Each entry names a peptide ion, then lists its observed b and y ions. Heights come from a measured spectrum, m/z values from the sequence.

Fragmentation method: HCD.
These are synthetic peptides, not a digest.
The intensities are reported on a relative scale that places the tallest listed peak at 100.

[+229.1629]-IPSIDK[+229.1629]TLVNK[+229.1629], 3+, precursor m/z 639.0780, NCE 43
803.519 (I=15) = y5
786.990 (I=47) = y10++
755.450 (I=12) = b5
738.464 (I=7) = y9++
713.458 (I=1) = b9++
702.471 (I=16) = y4
694.948 (I=5) = y8++
663.924 (I=5) = b8++
640.423 (I=2) = b4
638.405 (I=9) = y7++
607.381 (I=5) = b7++
589.387 (I=28) = y3
580.892 (I=37) = y6++
556.858 (I=3) = b6++
527.339 (I=5) = b3
490.319 (I=41) = y2
440.307 (I=2) = b2
376.276 (I=27) = y1
343.254 (I=100) = b1

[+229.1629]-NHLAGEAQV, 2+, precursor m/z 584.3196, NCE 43
922.494 (I=2) = b7
851.457 (I=9) = b6
722.415 (I=9) = b5
665.393 (I=11) = b4
594.356 (I=22) = b3
481.272 (I=100) = b2
461.751 (I=3) = b7++
426.232 (I=13) = b6++
361.711 (I=19) = b5++
344.213 (I=25) = b1
333.200 (I=14) = b4++
246.145 (I=1) = y2
118.086 (I=3) = y1

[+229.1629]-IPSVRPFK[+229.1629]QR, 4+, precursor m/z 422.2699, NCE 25
672.409 (I=17) = y9++
527.339 (I=33) = b3
504.654 (I=67) = b9+++
461.967 (I=33) = b8+++
452.782 (I=100) = y5++
448.608 (I=33) = y9+++
391.758 (I=17) = b5++
343.254 (I=33) = b1
175.119 (I=17) = y1

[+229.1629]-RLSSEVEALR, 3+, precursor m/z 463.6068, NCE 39
1101.610 (I=3) = b8
1030.573 (I=7) = b7
1003.542 (I=4) = y9
901.530 (I=3) = b6
890.458 (I=6) = y8
803.426 (I=8) = y7
802.462 (I=8) = b5
716.394 (I=9) = y6
673.419 (I=1) = b4
607.851 (I=8) = b9++
587.351 (I=36) = y5
551.309 (I=44) = b8++
515.790 (I=100) = b7++
488.283 (I=59) = y4
451.269 (I=24) = b6++
401.735 (I=52) = b5++
386.271 (I=2) = b1
359.240 (I=37) = y3
337.213 (I=4) = b4++
293.697 (I=3) = b3++
288.203 (I=9) = y2
250.181 (I=2) = b2++
193.639 (I=14) = b1++
175.119 (I=70) = y1

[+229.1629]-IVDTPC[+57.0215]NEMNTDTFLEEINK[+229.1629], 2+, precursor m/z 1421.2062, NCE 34
1619.724 (I=7) = b12
1552.806 (I=3) = y11
1438.763 (I=6) = y10
1403.650 (I=10) = b10
1337.715 (I=9) = y9
1289.607 (I=6) = b9
1222.688 (I=19) = y8
1158.566 (I=10) = b8
1121.640 (I=7) = y7
1092.511 (I=7) = y16++
1029.524 (I=4) = b7
974.572 (I=13) = y6
915.481 (I=4) = b6
861.488 (I=14) = y5
732.445 (I=17) = y4
658.397 (I=43) = b4
603.403 (I=19) = y3
557.350 (I=100) = b3
490.319 (I=29) = y2
442.323 (I=21) = b2
376.276 (I=18) = y1
343.254 (I=30) = b1

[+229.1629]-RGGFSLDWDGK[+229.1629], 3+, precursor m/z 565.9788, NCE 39
962.526 (I=10) = b7
849.430 (I=5) = y5
847.499 (I=2) = b6
734.415 (I=19) = b5
647.383 (I=1) = b4
632.320 (I=14) = b9++
574.806 (I=3) = b8++
548.324 (I=37) = y3
481.766 (I=100) = b7++
433.297 (I=54) = y2
424.253 (I=6) = b6++
386.271 (I=2) = b1
376.276 (I=7) = y1
367.711 (I=14) = b5++
324.195 (I=2) = b4++

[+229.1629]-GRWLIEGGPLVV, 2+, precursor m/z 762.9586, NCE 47
1098.626 (I=58) = b8
1082.625 (I=7) = y10
1041.604 (I=21) = b7
984.583 (I=16) = b6
855.540 (I=8) = b5
742.456 (I=15) = b4
654.885 (I=6) = b10++
629.372 (I=9) = b3
598.343 (I=51) = b9++
549.817 (I=100) = b8++
521.306 (I=63) = b7++
492.795 (I=46) = b6++
443.293 (I=34) = b2
287.192 (I=10) = b1
217.155 (I=11) = y2
118.086 (I=3) = y1

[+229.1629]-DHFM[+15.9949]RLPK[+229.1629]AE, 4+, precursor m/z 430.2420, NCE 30
786.492 (I=3) = y5
673.408 (I=14) = y4
618.852 (I=51) = y8++
576.355 (I=8) = y3
545.318 (I=60) = y7++
524.302 (I=18) = b9+++
523.276 (I=3) = b6++
500.623 (I=40) = b8+++
482.256 (I=100) = b2
471.800 (I=21) = y6++
466.734 (I=6) = b5++
458.590 (I=8) = y9+++
412.904 (I=17) = y8+++
388.684 (I=3) = b4++
363.881 (I=2) = y7+++
349.187 (I=6) = b6+++
345.197 (I=52) = b1
337.208 (I=6) = y4++
315.166 (I=13) = b3++
311.492 (I=6) = b5+++
241.632 (I=71) = b2++
219.098 (I=27) = y2
148.060 (I=36) = y1

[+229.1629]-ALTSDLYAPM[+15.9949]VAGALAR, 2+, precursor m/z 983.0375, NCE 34
1551.784 (I=1) = y15
1450.736 (I=2) = y14
1363.704 (I=1) = y13
1248.677 (I=7) = y12
1135.593 (I=6) = y11
1064.583 (I=43) = b8
993.545 (I=31) = b7
972.530 (I=8) = y10
901.492 (I=14) = y9
830.482 (I=34) = b6
717.398 (I=100) = b5
657.404 (I=6) = y7
602.371 (I=15) = b4
558.336 (I=13) = y6
515.339 (I=38) = b3
430.277 (I=3) = y4
414.291 (I=75) = b2
359.240 (I=6) = y3
301.207 (I=89) = b1
246.156 (I=6) = y2
175.119 (I=33) = y1

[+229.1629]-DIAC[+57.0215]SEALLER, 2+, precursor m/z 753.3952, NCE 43
1331.671 (I=2) = b10
1161.593 (I=11) = y10
1089.545 (I=4) = b8
1048.509 (I=5) = y9
977.472 (I=13) = y8
976.461 (I=16) = b7
905.424 (I=19) = b6
817.441 (I=4) = y7
776.381 (I=10) = b5
730.409 (I=2) = y6
689.349 (I=13) = b4
601.367 (I=16) = y5
530.330 (I=10) = y4
529.318 (I=23) = b3
458.281 (I=27) = b2
417.246 (I=7) = y3
345.197 (I=100) = b1
304.162 (I=10) = y2
175.119 (I=91) = y1

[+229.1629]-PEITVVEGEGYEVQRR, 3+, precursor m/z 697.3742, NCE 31
1532.768 (I=8) = b12
1240.662 (I=12) = b10
1183.641 (I=32) = b9
1093.538 (I=12) = y9
1054.598 (I=13) = b8
997.577 (I=48) = b7
958.502 (I=80) = b15++
907.474 (I=12) = y7
882.450 (I=13) = y15++
868.534 (I=47) = b6
817.928 (I=33) = y14++
769.466 (I=77) = b5
761.386 (I=20) = y13++
687.390 (I=15) = y5
670.397 (I=80) = b4
569.350 (I=18) = b3
547.273 (I=100) = y9++
456.266 (I=28) = b2
454.241 (I=100) = y7++
425.730 (I=7) = y6++
344.198 (I=3) = y5++
331.220 (I=5) = y2
279.677 (I=38) = y4++
175.119 (I=80) = y1

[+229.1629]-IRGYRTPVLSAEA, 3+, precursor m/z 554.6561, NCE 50
1073.642 (I=5) = b7
787.420 (I=5) = y8
719.440 (I=42) = b4
686.917 (I=26) = b10++
643.401 (I=32) = b9++
589.319 (I=11) = y6
586.859 (I=100) = b8++
537.325 (I=79) = b7++
499.355 (I=32) = b2
488.798 (I=11) = b6++
438.274 (I=89) = b5++
360.224 (I=21) = b4++
343.254 (I=84) = b1
278.692 (I=16) = b3++
250.181 (I=37) = b2++
219.098 (I=16) = y2

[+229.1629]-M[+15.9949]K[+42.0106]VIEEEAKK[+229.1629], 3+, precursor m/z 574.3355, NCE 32
1075.620 (I=11) = y7
1017.549 (I=16) = b6
962.536 (I=40) = y6
888.506 (I=25) = b5
833.493 (I=41) = y5
759.464 (I=48) = b4
704.450 (I=39) = y4
672.900 (I=10) = y9++
646.380 (I=100) = b3
587.848 (I=7) = y8++
575.408 (I=71) = y3
547.311 (I=58) = b2
538.313 (I=24) = y7++
509.278 (I=21) = b6++
504.371 (I=53) = y2
481.771 (I=30) = y6++
444.757 (I=14) = b5++
417.250 (I=56) = y5++
380.235 (I=19) = b4++
376.276 (I=81) = y1
352.729 (I=59) = y4++
323.693 (I=46) = b3++
288.208 (I=46) = y3++
274.159 (I=39) = b2++
252.689 (I=7) = y2++

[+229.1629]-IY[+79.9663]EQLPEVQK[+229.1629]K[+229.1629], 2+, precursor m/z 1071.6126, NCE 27
1766.949 (I=7) = b10
1409.692 (I=8) = b9
1299.840 (I=13) = y7
1281.633 (I=16) = b8
1186.756 (I=100) = y6
1182.565 (I=16) = b7
1053.522 (I=5) = b6
960.661 (I=17) = y4
956.469 (I=97) = b5
900.489 (I=14) = y10++
883.978 (I=19) = b10++
861.592 (I=20) = y3
843.385 (I=24) = b4
733.534 (I=14) = y2
715.327 (I=14) = b3
586.284 (I=10) = b2
376.276 (I=26) = y1
343.254 (I=21) = b1